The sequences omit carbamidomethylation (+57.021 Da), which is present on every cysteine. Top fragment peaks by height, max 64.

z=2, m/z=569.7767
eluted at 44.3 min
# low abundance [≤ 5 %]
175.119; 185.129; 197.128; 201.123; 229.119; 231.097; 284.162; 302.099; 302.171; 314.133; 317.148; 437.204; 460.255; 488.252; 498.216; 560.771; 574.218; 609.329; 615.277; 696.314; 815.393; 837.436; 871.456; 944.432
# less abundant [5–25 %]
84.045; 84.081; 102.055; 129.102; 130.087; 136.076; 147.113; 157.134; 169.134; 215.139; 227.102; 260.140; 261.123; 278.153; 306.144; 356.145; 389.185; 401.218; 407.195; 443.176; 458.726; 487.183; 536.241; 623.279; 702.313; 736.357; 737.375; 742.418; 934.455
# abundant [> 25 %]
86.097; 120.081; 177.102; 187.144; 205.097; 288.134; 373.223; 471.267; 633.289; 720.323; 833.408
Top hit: GFTLSPEEMK 0.99
Modifications: none
Calculated mass: 1137.5376 Da
Bond coverage: 8 of 9
Protein: Profilin (SMACR_00958, A0A8S8ZRR2)
Residues: 36-45
Taxon: Sordaria macrospora
Measured neutral mass: 1137.539 Da
Peptide ends: one end was not made by the enzyme
Annotation:
720.323: y6
177.102: a2
633.289: y5
86.097: L/I immonium
205.097: b2
120.081: F immonium
187.144: TL-CO internal
288.134: b3-H2O
833.408: y7
306.144: b3
934.455: y8
278.153: y2
356.145: PEE internal
215.139: TL internal
389.185: y3-H2O
443.176: SPEE internal
147.113: y1
129.102: y1-H2O
407.195: y3
102.055: E immonium
84.045: E-H2O immonium
84.081: K-NH3 immonium
702.313: y6-H2O
227.102: PE internal
487.183: PEEM internal
401.218: b4-H2O
130.087: y1-NH3
458.726: y8-H2O^2
260.140: y2-H2O
261.123: y2-NH3
536.241: y4
488.252: b5-H2O
197.128: TL-H2O internal
615.277: y5-H2O
815.393: y7-H2O
201.123: LS internal
560.771: p-H2O^2
284.162: TLS-H2O internal
302.171: TLS internal
314.133: SPE internal
317.148: y5^2

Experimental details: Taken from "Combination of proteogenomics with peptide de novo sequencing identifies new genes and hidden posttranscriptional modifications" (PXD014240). Material from Sordaria macrospora was analysed. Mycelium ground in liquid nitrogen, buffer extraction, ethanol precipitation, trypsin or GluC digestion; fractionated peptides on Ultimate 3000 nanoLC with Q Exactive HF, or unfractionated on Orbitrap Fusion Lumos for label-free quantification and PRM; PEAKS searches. Conditions of this sample: strain: R19027 (wild type); genotype: wild type; genome: PRJNA391581; material: mycelium; time: 7 days; medium: BMM liquid medium; method: trypsin digestion, pH 8. The peptides come from proteins digested with trypsin.